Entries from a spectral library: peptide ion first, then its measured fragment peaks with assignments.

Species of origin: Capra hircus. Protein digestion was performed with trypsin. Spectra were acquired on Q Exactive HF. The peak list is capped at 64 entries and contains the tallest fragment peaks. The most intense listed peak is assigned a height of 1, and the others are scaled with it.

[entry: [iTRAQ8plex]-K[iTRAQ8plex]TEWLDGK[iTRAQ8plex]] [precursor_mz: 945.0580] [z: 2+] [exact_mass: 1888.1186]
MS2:
(139.086 : 0.05)
(141.092 : 0.38)
(141.106 : 0.05)
(143.110 : 0.13)
(145.101 : 0.13)
(147.109 : 0.48)
(149.117 : 0.06)
(159.105 : 0.22)
(163.111 : 0.06)
(165.118 : 0.07)
(186.104 : 0.08)
(190.152 : 0.06)
(201.183 : 0.60)
(203.184 : 1.00)
(205.190 : 0.12)
(219.194 : 0.26)
(221.194 : 0.51)
(223.201 : 0.05)
(227.420 : 0.06)
(304.226 : 0.06)
(305.208 : 0.23)
(369.258 : 0.05)
(388.281 : 0.06)
(451.314 : 0.10) [y1]
(470.306 : 0.04)
(484.300 : 0.15)
(508.335 : 0.52) [y2]
(517.314 : 0.09)
(519.326 : 0.06)
(535.325 : 0.06)
(563.338 : 0.12)
(577.345 : 0.10) [b4^2+]
(623.365 : 0.12) [y3]
(663.397 : 0.04)
(691.405 : 0.08) [b6^2+]
(709.511 : 0.08) [a1]
(736.452 : 0.11) [y4]
(737.508 : 0.42) [b1]
(747.396 : 0.06)
(820.541 : 0.11) [b2-H2O]
(834.959 : 0.17)
(905.482 : 0.06)
(922.527 : 0.09) [y5]
(939.593 : 0.07) [a3]
(967.600 : 0.14) [b3]
(1051.557 : 0.05) [y6]
(1077.581 : 0.09)
(1125.689 : 0.12) [a4]
(1134.604 : 0.05) [y7-H2O]
(1152.615 : 0.14) [y7]
(1153.667 : 0.12) [b4]
(1161.602 : 0.06)
(1163.609 : 0.05)
(1266.764 : 0.06) [b5]
(1280.711 : 0.07)
(1364.739 : 0.12)
(1365.721 : 0.05)
(1366.739 : 0.09)
(1381.786 : 0.24) [b6]
(1438.804 : 0.06) [b7]
(1566.900 : 0.07)
(1584.921 : 0.41)
(1724.980 : 0.06)
(1742.982 : 0.07)
Estimated confidence: 0.99

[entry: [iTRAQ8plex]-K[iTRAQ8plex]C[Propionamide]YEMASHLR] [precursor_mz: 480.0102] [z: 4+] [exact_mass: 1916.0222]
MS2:
(102.055 : 0.09) [imm E]
(104.053 : 0.07) [imm M]
(110.071 : 1.00) [imm H]
(130.032 : 0.06)
(133.061 : 0.04)
(136.076 : 0.24) [imm Y]
(139.087 : 0.05)
(141.093 : 0.07)
(145.100 : 0.10)
(147.059 : 0.07)
(147.109 : 0.11)
(153.107 : 0.29)
(157.097 : 0.03)
(158.093 : 0.03) [y1-NH3]
(159.105 : 0.06)
(163.097 : 0.04)
(163.111 : 0.06)
(165.118 : 0.03)
(175.118 : 0.14) [y1]
(181.619 : 0.04)
(197.105 : 0.04)
(201.183 : 0.16)
(203.184 : 0.11)
(205.191 : 0.07)
(219.193 : 0.12)
(221.194 : 0.09)
(223.157 : 0.04)
(223.201 : 0.06)
(225.099 : 0.04)
(251.151 : 0.05)
(288.204 : 0.05) [y2]
(305.209 : 0.10)
(313.698 : 0.06)
(322.234 : 0.04)
(323.221 : 0.07)
(343.218 : 0.05)
(343.717 : 0.15)
(348.710 : 0.05)
(355.257 : 0.04)
(357.215 : 0.05)
(357.718 : 0.08)
(358.240 : 0.10)
(369.255 : 0.33) [b1^2+]
(376.246 : 0.06)
(403.768 : 0.11)
(404.275 : 0.05)
(418.293 : 0.10)
(425.266 : 0.03) [y3]
(442.281 : 0.07)
(451.315 : 0.13)
(456.279 : 0.10) [b2^2+]
(489.330 : 0.16)
(512.294 : 0.07) [y4]
(523.813 : 0.05)
(533.320 : 0.04)
(548.374 : 0.08)
(558.352 : 0.06)
(559.355 : 0.10)
(576.365 : 0.14)
(577.364 : 0.15)
(583.332 : 0.07) [y5]
(602.331 : 0.07) [b4^2+]
(686.425 : 0.04)
(714.379 : 0.05) [y6]
Estimated confidence: 0.90

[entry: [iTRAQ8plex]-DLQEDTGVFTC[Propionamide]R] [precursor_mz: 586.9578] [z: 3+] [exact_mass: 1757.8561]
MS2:
(101.071 : 0.18) [imm Q]
(102.055 : 0.14) [imm E]
(110.071 : 0.16)
(112.087 : 0.04) [imm R-NH3]
(129.066 : 0.05)
(129.102 : 0.09)
(136.076 : 0.06)
(139.087 : 0.03)
(141.092 : 0.05)
(145.101 : 0.07)
(147.059 : 0.05)
(147.109 : 0.12)
(153.108 : 0.11)
(158.093 : 0.06) [y1-NH3]
(159.105 : 0.05)
(163.112 : 0.03)
(175.119 : 0.22) [y1]
(182.611 : 0.03)
(199.072 : 0.05) [internal DT-H2O]
(201.124 : 0.04)
(201.183 : 0.13)
(203.183 : 0.08)
(205.191 : 0.03)
(217.081 : 0.04) [internal DT]
(219.193 : 0.08)
(221.194 : 0.06)
(227.066 : 0.04)
(241.083 : 0.07)
(244.162 : 0.03)
(248.108 : 0.03) [internal TC[Propionamide]-CO]
(249.124 : 0.03) [internal FT]
(256.093 : 0.03)
(276.102 : 0.05) [internal TC[Propionamide]]
(305.207 : 0.07)
(310.104 : 0.03)
(315.112 : 0.04)
(323.221 : 0.06)
(332.139 : 0.13) [y2-NH3]
(349.165 : 0.09) [y2]
(418.293 : 0.04)
(419.234 : 0.05)
(420.235 : 1.00) [b1]
(433.188 : 0.07) [y3-NH3]
(450.214 : 0.19) [y3]
(451.315 : 0.06)
(505.325 : 0.08) [a2]
(532.323 : 0.03)
(533.319 : 0.29) [b2]
(550.344 : 0.09)
(579.268 : 0.03) [y4-H2O]
(580.256 : 0.04) [y4-NH3]
(597.282 : 0.46) [y4]
(633.385 : 0.04) [a3]
(661.378 : 0.23) [b3]
(662.371 : 0.03)
(696.348 : 0.08) [y5]
(753.372 : 0.25) [y6]
(754.361 : 0.05)
(790.421 : 0.05) [b4]
(854.417 : 0.12) [y7]
(905.442 : 0.07) [b5]
(969.445 : 0.07) [y8]
(1063.509 : 0.05) [b7]
(1098.477 : 0.05) [y9]
Estimated confidence: 0.90

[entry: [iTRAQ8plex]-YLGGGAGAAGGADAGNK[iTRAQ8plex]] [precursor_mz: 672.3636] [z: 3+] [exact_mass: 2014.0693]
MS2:
(101.071 : 0.13) [internal GA-CO]
(129.066 : 0.27) [internal GA]
(141.066 : 0.18)
(141.092 : 0.20)
(143.082 : 0.05) [internal AA]
(143.108 : 0.11)
(145.101 : 0.15)
(147.110 : 0.30)
(159.077 : 0.13) [internal AD-CO]
(159.104 : 0.07)
(163.111 : 0.08)
(171.077 : 0.06)
(172.072 : 0.06) [internal GN]
(175.119 : 0.11)
(186.087 : 0.27) [internal GGA]
(187.071 : 0.13) [internal AD]
(200.104 : 0.09) [internal AGA]
(201.182 : 0.29)
(203.184 : 0.28)
(205.191 : 0.06)
(219.194 : 0.24)
(221.194 : 0.23)
(223.201 : 0.07)
(227.419 : 0.06)
(229.131 : 0.09)
(243.110 : 0.06)
(244.093 : 0.17) [internal GAD]
(257.126 : 0.06) [internal GAGA]
(301.113 : 0.22) [internal GGAD]
(305.208 : 0.23)
(319.693 : 0.08)
(348.203 : 0.20)
(354.141 : 0.06)
(372.152 : 0.08)
(376.713 : 0.32)
(412.232 : 0.41)
(431.739 : 0.07) [y6-NH3^2+]
(440.276 : 0.09) [a1]
(440.743 : 0.39)
(451.314 : 0.38) [y1]
(468.272 : 0.67) [b1]
(476.264 : 0.13)
(500.257 : 0.11)
(511.781 : 0.07)
(548.327 : 0.06) [y2-NH3]
(565.356 : 0.14) [y2]
(581.356 : 0.31) [b2]
(622.378 : 0.56) [y3]
(638.382 : 0.17) [b3]
(693.416 : 0.29) [y4]
(695.401 : 0.15) [b4]
(752.421 : 0.79) [b5]
(795.467 : 0.08) [a6]
(808.441 : 0.20) [y5]
(823.461 : 0.25) [b6]
(879.478 : 0.07) [y6]
(880.479 : 1.00) [b7]
(923.521 : 0.15) [a8]
(936.505 : 0.06) [y7]
(941.476 : 0.08)
(951.520 : 0.50) [b8]
(993.526 : 0.08) [y8]
(1022.559 : 0.09) [b9]
(1040.552 : 0.12)
Estimated confidence: 0.99